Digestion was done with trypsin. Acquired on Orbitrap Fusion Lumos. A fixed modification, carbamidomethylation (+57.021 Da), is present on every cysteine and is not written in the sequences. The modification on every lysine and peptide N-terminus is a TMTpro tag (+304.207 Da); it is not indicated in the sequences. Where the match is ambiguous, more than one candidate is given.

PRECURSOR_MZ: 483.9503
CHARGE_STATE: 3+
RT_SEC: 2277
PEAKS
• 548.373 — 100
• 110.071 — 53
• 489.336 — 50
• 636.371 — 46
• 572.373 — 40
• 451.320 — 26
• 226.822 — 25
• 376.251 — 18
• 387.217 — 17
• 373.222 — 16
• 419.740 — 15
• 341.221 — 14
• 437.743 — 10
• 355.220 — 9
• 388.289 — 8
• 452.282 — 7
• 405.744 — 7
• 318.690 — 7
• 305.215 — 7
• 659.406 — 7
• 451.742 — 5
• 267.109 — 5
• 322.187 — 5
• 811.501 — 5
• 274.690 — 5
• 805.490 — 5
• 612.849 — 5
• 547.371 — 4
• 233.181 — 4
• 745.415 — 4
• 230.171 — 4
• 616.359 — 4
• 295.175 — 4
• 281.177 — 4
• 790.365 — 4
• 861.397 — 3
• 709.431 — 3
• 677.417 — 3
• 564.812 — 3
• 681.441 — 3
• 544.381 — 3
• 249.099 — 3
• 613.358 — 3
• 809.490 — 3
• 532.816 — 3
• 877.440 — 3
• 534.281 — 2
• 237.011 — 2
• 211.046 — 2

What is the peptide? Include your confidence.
{"ALM(+15.99)HEPK": "99%"}

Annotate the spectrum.
y(2) 548.373 | imm H 110.071 | b(2) 489.336 | b(3) 636.371 | b(3)-64 572.373 | y(1) 451.320 | b(1) 376.251 | b(4)^2 387.217 | cleaved tag 305.215 | y(3)-18 659.406 | b(5)^2 451.742 | int(HE) 267.109 | y(2)^2 274.690 | b(4)-64 709.431 | y(3) 677.417 | int(HE-18) 249.099